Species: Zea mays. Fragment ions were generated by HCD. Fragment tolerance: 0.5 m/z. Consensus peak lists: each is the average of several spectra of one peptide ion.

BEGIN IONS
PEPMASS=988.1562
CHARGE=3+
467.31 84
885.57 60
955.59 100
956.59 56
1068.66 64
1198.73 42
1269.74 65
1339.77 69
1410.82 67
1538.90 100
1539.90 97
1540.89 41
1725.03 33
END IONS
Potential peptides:
1) AGNGAIVESDPLNWGAAAAELAGSHLDEVK: 60%
2) something unlisted: 40%
Fragment assignments:
955.59 → y9
1068.66 → y10
1339.77 → y13
1410.82 → y14
1538.90 → y16
1725.03 → y17
467.31 → b6-NH3
956.59 → y9 iso1
1539.90 → y16 iso1